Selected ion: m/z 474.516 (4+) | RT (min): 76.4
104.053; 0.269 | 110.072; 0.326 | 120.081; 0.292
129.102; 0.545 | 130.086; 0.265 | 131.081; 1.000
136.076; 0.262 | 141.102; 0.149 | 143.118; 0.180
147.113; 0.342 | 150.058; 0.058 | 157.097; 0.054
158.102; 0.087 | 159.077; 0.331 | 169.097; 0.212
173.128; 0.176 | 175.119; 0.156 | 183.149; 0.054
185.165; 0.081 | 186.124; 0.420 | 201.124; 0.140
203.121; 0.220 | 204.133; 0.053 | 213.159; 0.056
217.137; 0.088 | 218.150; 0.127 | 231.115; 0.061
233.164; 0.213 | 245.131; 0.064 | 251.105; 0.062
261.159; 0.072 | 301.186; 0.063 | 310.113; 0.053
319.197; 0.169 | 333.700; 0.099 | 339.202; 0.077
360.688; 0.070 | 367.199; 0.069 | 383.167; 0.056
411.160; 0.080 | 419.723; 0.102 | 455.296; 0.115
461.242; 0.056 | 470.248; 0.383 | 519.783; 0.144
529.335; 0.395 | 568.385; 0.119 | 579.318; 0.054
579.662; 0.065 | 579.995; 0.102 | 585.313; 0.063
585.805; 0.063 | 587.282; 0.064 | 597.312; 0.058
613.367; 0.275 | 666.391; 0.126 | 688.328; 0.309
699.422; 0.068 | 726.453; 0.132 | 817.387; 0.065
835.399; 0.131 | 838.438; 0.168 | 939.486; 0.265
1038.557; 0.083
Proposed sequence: SAGIK[+57.0215]VIMVTGDHPITAK (50%) / [+57.0215]-SAGIKVIMVTGDHPITAK (20%)
The doubt is over which residue is modified.
Assigned peaks for the leading candidate:
104.053; 0.269 (Imm-M) | 110.072; 0.326 (Imm-H) | 120.081; 0.292 (?)
129.102; 0.545 (y1-H2O) | 130.086; 0.265 (y1-NH3) | 131.081; 1.000 (a2)
136.076; 0.262 (?) | 141.102; 0.149 (?) | 143.118; 0.180 (?)
147.113; 0.342 (y1) | 150.058; 0.058 (?) | 157.097; 0.054 (?)
158.102; 0.087 (?) | 159.077; 0.331 (b2) | 169.097; 0.212 (?)
173.128; 0.176 (?) | 175.119; 0.156 (?) | 183.149; 0.054 (?)
185.165; 0.081 (internal-VI-CO) | 186.124; 0.420 (?) | 201.124; 0.140 (y2-NH3)
203.121; 0.220 (internal-MV-CO) | 204.133; 0.053 (?) | 213.159; 0.056 (internal-VI)
217.137; 0.088 (internal-IM-CO) | 218.150; 0.127 (y2) | 231.115; 0.061 (internal-MV)
233.164; 0.213 (?) | 245.131; 0.064 (internal-IM) | 251.105; 0.062 (?)
261.159; 0.072 (?) | 301.186; 0.063 (y3-H2O) | 310.113; 0.053 (internal-GDH)
319.197; 0.169 (y3) | 333.700; 0.099 (y6++) | 339.202; 0.077 (?)
360.688; 0.070 (?) | 367.199; 0.069 (?) | 383.167; 0.056 (?)
411.160; 0.080 (internal-TGDH) | 419.723; 0.102 (y8++) | 455.296; 0.115 (internal-GIK[+57.0215]V)
461.242; 0.056 (y9-H2O++) | 470.248; 0.383 (y9++) | 519.783; 0.144 (y10++)
529.335; 0.395 (y5) | 568.385; 0.119 (?) | 579.318; 0.054 (?)
579.662; 0.065 (y16+++) | 579.995; 0.102 (y16+++ iso1) | 585.313; 0.063 (?)
585.805; 0.063 (?) | 587.282; 0.064 (?) | 597.312; 0.058 (?)
613.367; 0.275 (b6) | 666.391; 0.126 (y6) | 688.328; 0.309 (?)
699.422; 0.068 (?) | 726.453; 0.132 (b7) | 817.387; 0.065 (?)
835.399; 0.131 (?) | 838.438; 0.168 (y8) | 939.486; 0.265 (y9)
1038.557; 0.083 (y10)

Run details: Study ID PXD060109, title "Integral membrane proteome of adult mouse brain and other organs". The material is from Mus musculus. The sample: genotype: wild type; material: forebrain; extract: integral membrane fraction (carbonate-extracted); time: adult. The protease here was trypsin.